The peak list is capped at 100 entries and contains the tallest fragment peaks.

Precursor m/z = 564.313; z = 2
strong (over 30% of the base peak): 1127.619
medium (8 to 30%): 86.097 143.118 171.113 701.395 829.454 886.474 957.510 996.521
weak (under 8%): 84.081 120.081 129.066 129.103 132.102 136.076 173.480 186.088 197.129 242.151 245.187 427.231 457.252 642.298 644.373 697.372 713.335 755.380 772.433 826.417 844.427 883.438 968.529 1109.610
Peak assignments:
  1127.619 p
  886.474 y10
  957.510 y11
  701.395 y7
  996.521 b12
  143.118 a2
  829.454 y9
  86.097 imm L/I
  171.113 b2
  883.438 b11
  772.433 y8
  242.151 b3
  245.187 y2
  644.373 y6
  427.231 b6
  132.102 y1
  186.088 int. AGG
  968.529 a12
  129.066 int. AG
  697.372 b9
Best match: GLAGGAGGRGELL, probability 0.99
PTMs: none | Backbone bonds with an ion: 9 of 12 | Source protein: KICSTOR complex protein kaptin (KPTN, Q9Y664) | Measured neutral mass: 1126.611 Da

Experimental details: Material from Homo sapiens was analysed. Sample details: run type: fraction series; strain: SK-N-MC expressing HLA-A*02:01; material: cells; health: Ewing sarcoma; treatment: untreated; extract: HLA class I peptides (bb7.2 immunoprecipitation); fraction: 9. These are peptides measured without any protease digest. These spectra were measured on Orbitrap Fusion.